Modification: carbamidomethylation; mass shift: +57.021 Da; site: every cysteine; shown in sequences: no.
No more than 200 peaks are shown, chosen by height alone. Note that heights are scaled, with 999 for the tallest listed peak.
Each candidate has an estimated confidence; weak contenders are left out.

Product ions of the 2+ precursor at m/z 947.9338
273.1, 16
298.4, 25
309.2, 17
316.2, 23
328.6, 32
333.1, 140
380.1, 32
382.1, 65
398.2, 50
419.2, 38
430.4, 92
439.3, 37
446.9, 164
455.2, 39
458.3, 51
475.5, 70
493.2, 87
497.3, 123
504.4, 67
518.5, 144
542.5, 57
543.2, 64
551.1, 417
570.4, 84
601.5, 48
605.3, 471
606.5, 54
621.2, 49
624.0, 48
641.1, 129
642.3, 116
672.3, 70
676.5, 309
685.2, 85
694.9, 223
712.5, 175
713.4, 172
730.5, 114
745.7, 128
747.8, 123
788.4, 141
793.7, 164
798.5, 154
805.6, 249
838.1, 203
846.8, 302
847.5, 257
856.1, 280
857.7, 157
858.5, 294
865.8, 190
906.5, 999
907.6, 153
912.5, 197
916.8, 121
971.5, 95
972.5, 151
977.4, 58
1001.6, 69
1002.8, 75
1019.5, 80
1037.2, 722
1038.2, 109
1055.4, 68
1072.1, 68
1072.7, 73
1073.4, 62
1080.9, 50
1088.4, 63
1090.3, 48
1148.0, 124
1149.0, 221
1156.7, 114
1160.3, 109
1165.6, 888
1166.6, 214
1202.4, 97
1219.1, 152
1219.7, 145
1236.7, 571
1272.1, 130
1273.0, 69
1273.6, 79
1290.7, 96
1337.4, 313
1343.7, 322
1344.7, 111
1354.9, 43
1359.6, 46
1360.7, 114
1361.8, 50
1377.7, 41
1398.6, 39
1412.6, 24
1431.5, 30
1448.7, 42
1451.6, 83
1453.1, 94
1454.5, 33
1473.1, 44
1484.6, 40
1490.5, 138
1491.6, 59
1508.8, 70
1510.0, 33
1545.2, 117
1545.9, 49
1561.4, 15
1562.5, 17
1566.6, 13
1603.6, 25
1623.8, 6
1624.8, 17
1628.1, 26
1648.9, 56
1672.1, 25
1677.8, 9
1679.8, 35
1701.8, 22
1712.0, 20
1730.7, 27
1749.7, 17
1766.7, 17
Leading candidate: ALSDGNTAQMTEASANWK
Confidence: very strong
Molecular formula: C78H123N23O30S | Calculated mass: 1893.8527 Da | Precursor mass error: +0.2 ppm | Bond coverage: 15 of 17 | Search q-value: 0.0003 | Source protein: Uncharacterized membrane protein YvbJ (yvbJ, O32247) | Species: Bacillus subtilis | Measured neutral mass: 1893.853 Da | Residues whose order the peaks leave open: S3-D4, W17-K18
Annotation:
316.2 → y2-NH3
333.1 → y2
518.5 → y4
605.3 → y5
641.1 → b7-H2O
676.5 → y6
712.5 → b8-H2O
730.5 → b8
788.4 → y7-NH3
805.6 → y7
856.1 → y16++
858.5 → b9
906.5 → y8
907.6 → y8 isotope
912.5 → y17++
971.5 → b10-H2O
972.5 → b10-NH3
1019.5 → y9-H2O
1037.2 → y9
1038.2 → y9 isotope
1072.7 → b11-H2O
1073.4 → b11-NH3
1090.3 → b11
1165.6 → y10
1166.6 → y10 isotope
1202.4 → b12-NH3
1219.7 → b12
1236.7 → y11
1273.6 → b13-NH3
1290.7 → b13
1337.4 → y12
1359.6 → b14-H2O
1360.7 → b14-NH3
1361.8 → b14-NH3 isotope
1377.7 → b14
1431.5 → b15-NH3
1448.7 → b15
1451.6 → y13
1508.8 → y14
1510.0 → y14 isotope
1730.7 → b17-H2O

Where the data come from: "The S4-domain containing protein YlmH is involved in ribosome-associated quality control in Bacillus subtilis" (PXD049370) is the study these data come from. The biological material was derived from Bacillus subtilis subsp. subtilis str. 168. The sample: strain: 168; material: cells; medium: LB; extract: anti-FLAG affinity pull-down, in-gel tryptic digest. Peptides were generated by digestion with trypsin. The instrument used was Q Exactive Plus. Fragment masses are of low resolution, good to about 0.5 m/z.